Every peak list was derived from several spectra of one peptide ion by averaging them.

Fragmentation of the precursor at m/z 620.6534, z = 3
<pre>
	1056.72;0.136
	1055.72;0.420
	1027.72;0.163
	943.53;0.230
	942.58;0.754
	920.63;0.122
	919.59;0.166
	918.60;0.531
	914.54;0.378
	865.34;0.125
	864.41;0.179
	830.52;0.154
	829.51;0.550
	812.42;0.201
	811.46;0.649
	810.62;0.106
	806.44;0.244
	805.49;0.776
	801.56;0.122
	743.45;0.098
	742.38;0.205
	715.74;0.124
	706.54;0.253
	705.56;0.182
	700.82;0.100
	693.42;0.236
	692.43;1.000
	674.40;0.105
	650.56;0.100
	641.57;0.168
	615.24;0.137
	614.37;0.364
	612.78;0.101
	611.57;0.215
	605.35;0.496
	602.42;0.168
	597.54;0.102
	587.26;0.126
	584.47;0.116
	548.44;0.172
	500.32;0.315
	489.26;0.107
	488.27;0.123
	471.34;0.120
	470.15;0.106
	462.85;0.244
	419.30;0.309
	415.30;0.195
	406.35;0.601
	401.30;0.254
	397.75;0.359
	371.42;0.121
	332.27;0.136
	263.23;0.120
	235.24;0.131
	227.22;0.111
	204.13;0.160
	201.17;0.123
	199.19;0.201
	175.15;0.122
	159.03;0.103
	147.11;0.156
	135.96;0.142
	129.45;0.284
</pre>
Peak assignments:
ion	m/z
y1+ +K	147.11
y2+ +G	204.13
y4+ +GA	332.27
y5+ +S	419.30
y6+ +E	548.44
y7+ +G	605.35
y8+ +S	692.43
y9+ +I	805.49
y10+ +I	918.60
b3+ +RDE	401.30
b3++	201.17
b4+ +V	500.32
b5+ +N	614.37
b6+ +Q	742.38
b7+ +S	829.51
b7++	415.30
b8+ +I	942.58
b9+ +I	1055.72
y8-H2O+	674.40
b7-H2O+	811.46
a8+	914.54
b5+ isotope	615.24
y8+ isotope	693.42
b6+ isotope	743.45
y9+ isotope	806.44
b7+ isotope	830.52
y10+ isotope	919.59
b8+ isotope	943.53
b9+ isotope	1056.72
Proposed sequence: RDEVNQSIIISGESGAGK, probability 0.99
PTMs: none; Intensity explained: 62%; Bonds covered: 14 of 17

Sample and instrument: The sample was sourced from Zea mays. Fragmentation technique: HCD. Fragment masses are of low resolution, good to about 0.5 m/z.